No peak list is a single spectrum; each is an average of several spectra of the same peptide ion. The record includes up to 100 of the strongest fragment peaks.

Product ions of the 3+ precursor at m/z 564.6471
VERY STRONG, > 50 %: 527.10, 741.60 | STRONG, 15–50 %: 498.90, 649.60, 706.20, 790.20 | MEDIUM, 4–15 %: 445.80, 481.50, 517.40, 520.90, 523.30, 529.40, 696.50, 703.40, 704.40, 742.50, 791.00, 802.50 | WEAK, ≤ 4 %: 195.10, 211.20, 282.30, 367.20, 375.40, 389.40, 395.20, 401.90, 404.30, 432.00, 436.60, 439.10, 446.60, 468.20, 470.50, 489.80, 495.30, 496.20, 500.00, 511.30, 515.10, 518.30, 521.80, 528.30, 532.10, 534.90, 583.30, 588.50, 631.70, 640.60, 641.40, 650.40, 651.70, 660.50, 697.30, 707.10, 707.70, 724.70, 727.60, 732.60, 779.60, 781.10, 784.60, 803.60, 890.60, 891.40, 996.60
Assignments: b2+ = 211.20, b3+ = 282.30, y4+ = 404.30, b8++ = 445.80, b9++ = 495.30, y9++ = 498.90, y5+ = 517.40, y5+ isotope = 518.30, y14+++ = 527.10, y11++ = 649.60, b6+ = 696.50, y6+ = 703.40, y6+ isotope = 704.40, y12++ = 706.20, y13++ = 741.60, y14-H2O++ = 781.10, y14++ = 790.20, y7+ = 802.50, y7+ isotope = 803.60, b8+ = 890.60, b8+ isotope = 891.40
Ranked matches:
- LPALWDGHVWIGSLK | high
Elemental formula: C82H122N20O19; Theoretical neutral mass: 1690.9195 Da; Explained intensity: 74%; Bond coverage: 9 of 14; Protein match: Metaxin-like protein C409.19c (SPBC409.19c, Q9UUA5); Location: 52-66; Species: Schizosaccharomyces pombe; Order taken from the database: W5-D6, G7-H8, G12-K15

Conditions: Species of origin: Schizosaccharomyces pombe. Fragmentation used: CID. Low-resolution MS/MS; allow 0.5 m/z on fragment masses.